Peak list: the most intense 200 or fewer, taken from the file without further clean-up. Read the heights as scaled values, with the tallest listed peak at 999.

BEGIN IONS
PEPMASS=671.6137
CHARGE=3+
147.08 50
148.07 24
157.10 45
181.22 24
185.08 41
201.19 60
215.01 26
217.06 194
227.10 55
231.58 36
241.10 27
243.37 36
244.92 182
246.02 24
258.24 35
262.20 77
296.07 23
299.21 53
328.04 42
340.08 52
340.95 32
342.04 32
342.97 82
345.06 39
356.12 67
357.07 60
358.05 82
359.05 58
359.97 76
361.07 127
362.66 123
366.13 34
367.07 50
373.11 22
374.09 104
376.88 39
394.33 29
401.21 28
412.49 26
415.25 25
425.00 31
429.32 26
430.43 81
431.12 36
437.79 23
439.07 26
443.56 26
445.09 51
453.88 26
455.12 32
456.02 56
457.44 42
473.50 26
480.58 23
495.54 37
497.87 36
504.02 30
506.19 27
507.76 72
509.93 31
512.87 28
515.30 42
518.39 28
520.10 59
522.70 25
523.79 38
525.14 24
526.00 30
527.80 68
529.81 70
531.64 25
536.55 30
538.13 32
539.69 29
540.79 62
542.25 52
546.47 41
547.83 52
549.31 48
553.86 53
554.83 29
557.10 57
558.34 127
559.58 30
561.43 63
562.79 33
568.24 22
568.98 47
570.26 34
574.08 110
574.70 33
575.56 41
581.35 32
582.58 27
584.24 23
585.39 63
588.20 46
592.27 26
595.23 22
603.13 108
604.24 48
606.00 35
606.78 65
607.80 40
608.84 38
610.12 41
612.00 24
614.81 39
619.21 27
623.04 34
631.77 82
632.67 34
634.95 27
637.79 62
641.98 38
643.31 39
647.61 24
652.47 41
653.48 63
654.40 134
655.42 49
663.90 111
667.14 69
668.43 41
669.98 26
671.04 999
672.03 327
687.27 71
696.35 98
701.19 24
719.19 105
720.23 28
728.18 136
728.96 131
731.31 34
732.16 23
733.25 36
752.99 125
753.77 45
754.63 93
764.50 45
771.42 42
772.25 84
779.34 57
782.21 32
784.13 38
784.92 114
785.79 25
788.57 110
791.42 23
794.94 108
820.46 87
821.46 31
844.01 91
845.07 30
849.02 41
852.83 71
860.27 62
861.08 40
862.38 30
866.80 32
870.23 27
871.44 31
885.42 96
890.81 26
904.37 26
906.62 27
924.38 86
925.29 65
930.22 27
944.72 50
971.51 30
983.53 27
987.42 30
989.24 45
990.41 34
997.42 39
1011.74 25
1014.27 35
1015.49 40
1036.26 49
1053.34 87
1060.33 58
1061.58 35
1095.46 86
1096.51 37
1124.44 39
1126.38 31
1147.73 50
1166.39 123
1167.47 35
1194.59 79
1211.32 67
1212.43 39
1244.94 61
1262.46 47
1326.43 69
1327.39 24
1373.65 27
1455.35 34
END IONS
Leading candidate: DEEALEDSAEEKM(ox)EESR, probability 0.99
Theoretical neutral mass: 2011.8164 Da | Mass error: +1.4 ppm | Intensity explained: 16% | Bond coverage: 12 of 16 | Neutral mass: 2011.819 Da | Order not shown by the fragments: D1-E2, E11-K12, S16-R17
Ions assigned:
262.20	y2
520.10	y4
667.14	y5
924.38	y7
1053.34	y8
1124.44	y9
562.79	y9²⁺
1211.32	y10
1326.43	y11
663.90	y11²⁺
728.18	y12²⁺
784.92	y13²⁺
820.46	y14²⁺
244.92	b2
374.09	b3
558.34	b5
687.27	b6
480.58	b9²⁺
217.06	a2
925.29	y7 iso1
1212.43	y10 iso1
1327.39	y11 iso1

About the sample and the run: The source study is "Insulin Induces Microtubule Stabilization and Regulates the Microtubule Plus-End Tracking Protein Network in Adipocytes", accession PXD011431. The study's record names Rattus norvegicus and Mus musculus. The fragment scans are low resolution (about ±0.5 m/z).